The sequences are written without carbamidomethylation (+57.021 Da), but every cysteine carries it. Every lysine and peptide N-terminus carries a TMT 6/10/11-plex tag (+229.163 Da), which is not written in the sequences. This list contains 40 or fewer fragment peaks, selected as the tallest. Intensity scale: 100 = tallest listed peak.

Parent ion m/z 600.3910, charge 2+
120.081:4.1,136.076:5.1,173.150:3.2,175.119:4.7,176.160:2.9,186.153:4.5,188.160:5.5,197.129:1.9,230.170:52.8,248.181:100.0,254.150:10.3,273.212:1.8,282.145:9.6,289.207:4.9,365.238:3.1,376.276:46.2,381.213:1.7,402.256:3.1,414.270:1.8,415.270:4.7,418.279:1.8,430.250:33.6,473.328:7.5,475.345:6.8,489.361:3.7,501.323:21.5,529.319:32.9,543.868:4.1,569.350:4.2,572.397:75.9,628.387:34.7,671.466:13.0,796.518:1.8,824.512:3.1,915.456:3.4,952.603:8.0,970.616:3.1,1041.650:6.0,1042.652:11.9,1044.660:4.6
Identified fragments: 376.276 y1 +K | 475.345 y2 +V | 572.397 y3 +P | 671.466 y4 +V | 430.250 b2 +AE | 529.319 b3 +V | 628.387 b4 +V | 824.512 b6 +PV | 273.212 a1 | 402.256 a2 | 501.323 a3 | 796.518 a6 | 197.129 int. VP | 230.170 whole tag
Rank 1: AEVVPVK (near certain)
Modifications: only the fixed ones
Calculated mass: 1198.7691 Da
From protein: Isoform 12 of Titin (TTN, Q8WZ42-12)
Location: 12087-12093
Species: Homo sapiens
Precursor neutral mass: 1198.767 Da
Residues the ladder does not order: A1-E2

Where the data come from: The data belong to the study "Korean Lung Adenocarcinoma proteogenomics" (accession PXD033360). Derived from Homo sapiens. The sample: material: lung tissue; clinical group: never-smoker lung adenocarcinoma without EGFR or ALK alteration; extract: tryptic peptides, high-pH reversed-phase fraction, global proteome; fraction: 20. The proteins had been digested by trypsin. The instrument was Q Exactive, and the fragmentation method was HCD.